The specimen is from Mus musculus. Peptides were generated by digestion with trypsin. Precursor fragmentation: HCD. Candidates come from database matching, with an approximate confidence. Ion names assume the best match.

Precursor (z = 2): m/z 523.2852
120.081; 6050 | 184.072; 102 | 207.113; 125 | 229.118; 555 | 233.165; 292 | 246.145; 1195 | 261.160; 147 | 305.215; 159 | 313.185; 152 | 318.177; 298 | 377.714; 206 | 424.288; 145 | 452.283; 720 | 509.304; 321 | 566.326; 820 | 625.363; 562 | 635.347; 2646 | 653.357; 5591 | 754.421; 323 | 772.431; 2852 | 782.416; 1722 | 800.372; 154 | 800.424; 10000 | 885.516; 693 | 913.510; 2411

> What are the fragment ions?
246.145 -> y2 +LN, 452.283 -> b1 +[TMTpro]-F, 509.304 -> b2 +G, 566.326 -> b3 +G, 653.357 -> b4 +S, 800.424 -> b5 +F, 913.510 -> b6 +L, 229.118 -> y2-NH3, 635.347 -> b4-H2O, 782.416 -> b5-H2O, 424.288 -> a1, 625.363 -> a4, 772.431 -> a5, 885.516 -> a6, 233.165 -> internal-FL-CO, 261.160 -> internal-FL, 120.081 -> immonium F, 305.215 -> intact tag

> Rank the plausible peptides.
[TMTpro]-FGGSFLN - 99%

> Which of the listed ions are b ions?
b1, b2, b3, b4, b5 and b6.

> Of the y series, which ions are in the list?
y2.

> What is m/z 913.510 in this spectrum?
The ion b6 accounts for m/z 913.510: the first 6 residues (FGGSFL), charge 1+.